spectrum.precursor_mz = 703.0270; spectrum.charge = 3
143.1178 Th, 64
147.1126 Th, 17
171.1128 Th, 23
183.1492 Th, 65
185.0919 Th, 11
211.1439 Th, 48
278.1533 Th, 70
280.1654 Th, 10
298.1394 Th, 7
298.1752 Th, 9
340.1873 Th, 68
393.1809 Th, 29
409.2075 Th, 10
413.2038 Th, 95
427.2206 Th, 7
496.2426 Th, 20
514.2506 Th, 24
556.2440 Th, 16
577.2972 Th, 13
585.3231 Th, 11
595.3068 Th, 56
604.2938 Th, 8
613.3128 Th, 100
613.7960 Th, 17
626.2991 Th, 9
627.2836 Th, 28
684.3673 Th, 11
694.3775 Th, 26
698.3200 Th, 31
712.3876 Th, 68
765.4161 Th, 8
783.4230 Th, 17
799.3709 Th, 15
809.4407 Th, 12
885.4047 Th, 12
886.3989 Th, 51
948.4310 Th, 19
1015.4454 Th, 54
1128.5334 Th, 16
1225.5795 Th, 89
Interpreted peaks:
- y1, 147.1126
- y2, 278.1533
- y3, 393.1809
- y4, 556.2440
- y5, 627.2836
- y6, 698.3200
- y7, 799.3709
- y8, 886.3989
- y9, 1015.4454
- y10, 1128.5334
- y11, 1225.5795
- b2, 171.1128
- b7, 684.3673
- b8, 783.4230
- y11-18(2+), 604.2938
- b8-18, 765.4161
- a2, 143.1178
- internal PL-28, 183.1492
- internal PS, 185.0919
- internal PL, 211.1439
- internal PSL-18, 280.1654
- internal PSL, 298.1752
- internal PLE, 340.1873
- internal PSLD, 413.2038
- internal PLES, 427.2206
- internal PSLDT, 514.2506
Best hit: AVPSLDTVVPLESTAAYN[Deamidated]MK (prob. 99%)
Precursor mass error: +1.8 ppm
Organism: Caenorhabditis elegans

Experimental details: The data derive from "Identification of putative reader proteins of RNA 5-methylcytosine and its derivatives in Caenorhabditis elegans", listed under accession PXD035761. The sample was obtained from Caenorhabditis elegans. Sample details: material: whole worm lysate, RNA bait pulldown; time: gravid adult; medium: NGM plates with E. coli HB101. enzyme=trypsin. Analysis was carried out on Q Exactive. Where isotope peaks gave a fragment's charge, it was converted to its singly charged m/z.